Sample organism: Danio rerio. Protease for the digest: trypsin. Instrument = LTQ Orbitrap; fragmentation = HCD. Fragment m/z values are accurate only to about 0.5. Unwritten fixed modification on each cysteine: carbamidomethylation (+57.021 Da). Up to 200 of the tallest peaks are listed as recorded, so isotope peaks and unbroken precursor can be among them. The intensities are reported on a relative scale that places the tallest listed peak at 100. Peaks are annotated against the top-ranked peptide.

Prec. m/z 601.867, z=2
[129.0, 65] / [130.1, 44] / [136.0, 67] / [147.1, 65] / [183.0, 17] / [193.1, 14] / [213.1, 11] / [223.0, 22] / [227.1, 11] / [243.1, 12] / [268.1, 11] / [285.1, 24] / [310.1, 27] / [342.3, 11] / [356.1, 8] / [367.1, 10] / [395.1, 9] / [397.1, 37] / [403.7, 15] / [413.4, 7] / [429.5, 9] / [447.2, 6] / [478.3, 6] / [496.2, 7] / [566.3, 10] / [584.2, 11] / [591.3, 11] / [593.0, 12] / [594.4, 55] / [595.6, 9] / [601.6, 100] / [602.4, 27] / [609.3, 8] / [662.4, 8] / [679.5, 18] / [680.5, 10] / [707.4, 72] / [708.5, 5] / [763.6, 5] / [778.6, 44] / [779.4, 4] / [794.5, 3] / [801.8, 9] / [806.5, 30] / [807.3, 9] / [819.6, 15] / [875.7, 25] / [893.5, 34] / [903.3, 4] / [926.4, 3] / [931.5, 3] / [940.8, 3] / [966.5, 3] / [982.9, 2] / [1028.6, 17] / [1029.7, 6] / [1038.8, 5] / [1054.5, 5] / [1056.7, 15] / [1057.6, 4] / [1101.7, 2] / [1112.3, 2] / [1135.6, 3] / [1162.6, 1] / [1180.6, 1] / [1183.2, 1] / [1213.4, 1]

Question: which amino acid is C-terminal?
Lysine, i.e. K.

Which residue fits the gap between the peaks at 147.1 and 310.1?
Subtraction gives 163.0, which matches the residue mass of tyrosine (Y) (163.1).

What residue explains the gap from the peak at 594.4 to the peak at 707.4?
With a residue mass of 113.1, leucine or isoleucine (L/I) matches the gap of 113.0.

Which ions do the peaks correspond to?
147.1 is y1 +K, 310.1 is y2 +Y, 397.1 is y3 +S, 496.2 is y4 +V, 609.3 is y5 +L, 285.1 is b2 +QR, 594.4 is b5 +VPL, 707.4 is b6 +L, 806.5 is b7 +V, 403.7 is b7++, 893.5 is b8 +S, 447.2 is b8++, 129.0 is y1-H2O, 591.3 is y5-H2O, 268.1 is b2-NH3, 367.1 is b3-NH3, 356.1 is a3, 566.3 is a5, 1028.6 is a9, 1056.7 is b9 or y9-H2O, 593.0 is prec-H2O++, 136.0 is Imm-Y, 708.5 is b6 iso1, 807.3 is b7 iso1

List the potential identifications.
#1 QRVPLLVSYK - 0.85
#2 RQVPLLVSYK - 0.10
The peaks leave doubt about the order of one residue pair.

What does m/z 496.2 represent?
The ion y4 gives the peak at m/z 496.2; it corresponds to the last 4 residues (VSYK), charge 1+.

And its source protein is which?
Annexin (anxa11a, B8A4V2), residues 255 to 264.

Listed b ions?
b2, b5, b6, b7 and b8.